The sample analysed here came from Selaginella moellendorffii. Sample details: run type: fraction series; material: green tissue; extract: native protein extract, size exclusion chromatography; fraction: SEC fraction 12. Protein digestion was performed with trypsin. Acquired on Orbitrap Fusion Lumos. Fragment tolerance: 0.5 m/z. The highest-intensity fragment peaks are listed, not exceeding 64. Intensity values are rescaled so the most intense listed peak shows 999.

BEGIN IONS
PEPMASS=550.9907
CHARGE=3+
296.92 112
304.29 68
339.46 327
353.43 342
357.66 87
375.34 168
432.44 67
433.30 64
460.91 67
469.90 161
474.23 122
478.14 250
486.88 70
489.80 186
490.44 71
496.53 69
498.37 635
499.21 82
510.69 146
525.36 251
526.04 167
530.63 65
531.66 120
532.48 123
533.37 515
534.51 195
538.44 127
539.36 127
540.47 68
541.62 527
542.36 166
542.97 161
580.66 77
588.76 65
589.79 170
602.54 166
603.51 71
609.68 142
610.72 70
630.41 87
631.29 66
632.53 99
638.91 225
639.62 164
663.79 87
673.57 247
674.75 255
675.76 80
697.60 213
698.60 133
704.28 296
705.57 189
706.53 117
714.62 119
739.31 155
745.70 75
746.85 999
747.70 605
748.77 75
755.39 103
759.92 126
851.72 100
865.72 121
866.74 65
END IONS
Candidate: STGKPILPALAQVAER (confidence 0.99)
PTMs: none | Share of listed intensity explained: 19% | Bond coverage: 8 of 15 | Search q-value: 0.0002
Matched peaks: 304.29 [y2] | 375.34 [y3] | 474.23 [y4] | 478.14 [y9^2+] | 580.66 [b12-H2O^2+] | 589.79 [b12^2+] | 602.54 [y5] | 603.51 [y5 iso1] | 673.57 [y6] | 674.75 [b14^2+] | 697.60 [b7] | 739.31 [b15^2+] | 865.72 [b9] | 866.74 [b9 iso1]